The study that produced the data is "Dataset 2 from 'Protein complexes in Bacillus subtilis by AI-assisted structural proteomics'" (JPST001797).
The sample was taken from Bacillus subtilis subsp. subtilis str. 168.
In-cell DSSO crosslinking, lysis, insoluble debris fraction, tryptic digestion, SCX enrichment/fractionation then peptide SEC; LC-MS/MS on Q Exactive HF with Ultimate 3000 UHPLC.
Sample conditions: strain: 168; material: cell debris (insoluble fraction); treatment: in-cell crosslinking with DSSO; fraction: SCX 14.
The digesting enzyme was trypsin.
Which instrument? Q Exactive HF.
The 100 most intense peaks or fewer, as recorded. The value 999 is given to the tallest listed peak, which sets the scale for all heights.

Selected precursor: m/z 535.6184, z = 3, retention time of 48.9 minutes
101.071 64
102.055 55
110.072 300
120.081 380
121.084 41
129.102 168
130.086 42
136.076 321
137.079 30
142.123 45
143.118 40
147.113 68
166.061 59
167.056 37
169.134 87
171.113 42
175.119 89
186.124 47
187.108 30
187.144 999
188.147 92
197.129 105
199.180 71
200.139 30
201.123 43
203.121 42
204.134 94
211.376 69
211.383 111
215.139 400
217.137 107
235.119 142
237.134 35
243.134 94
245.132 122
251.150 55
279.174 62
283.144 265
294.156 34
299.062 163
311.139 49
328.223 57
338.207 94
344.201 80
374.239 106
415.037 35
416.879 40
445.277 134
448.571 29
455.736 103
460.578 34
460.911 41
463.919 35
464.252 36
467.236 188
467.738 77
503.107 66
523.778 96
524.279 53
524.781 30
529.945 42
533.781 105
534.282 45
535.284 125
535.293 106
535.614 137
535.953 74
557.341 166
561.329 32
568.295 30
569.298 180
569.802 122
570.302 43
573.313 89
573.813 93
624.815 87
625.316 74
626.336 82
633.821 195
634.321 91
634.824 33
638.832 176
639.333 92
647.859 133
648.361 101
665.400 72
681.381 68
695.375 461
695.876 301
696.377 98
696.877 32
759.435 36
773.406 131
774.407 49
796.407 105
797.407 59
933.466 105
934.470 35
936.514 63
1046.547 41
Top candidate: FYPHTSISNLAGIGK
Probability: 99%
Chemical formula: C74H113N19O21; Precursor mass error: -1.5 ppm; Bond coverage: 6 of 14; Protein: Surfactin synthase subunit 1 (srfAA, P27206); Residues: 21-35; Organism: Bacillus subtilis; Neutral mass: 1603.833 Da; Order taken from the database: F1-Y2, P3-I7, S8-L10, G12-I13
Marked peaks: {"147.113": "y1", "204.134": "y2", "374.239": "y4", "445.277": "y5", "759.435": "y8", "647.859": "y13²⁺", "311.139": "b2", "129.102": "y1-H2O", "130.086": "y1-NH3", "186.124": "y2-H2O", "187.108": "y2-NH3", "283.144": "a2", "529.945": "prec-NH3³⁺", "110.072": "H immonium", "120.081": "F immonium", "136.076": "Y immonium", "121.084": "F immonium 13C", "137.079": "Y immonium 13C", "648.361": "y13²⁺ 13C"}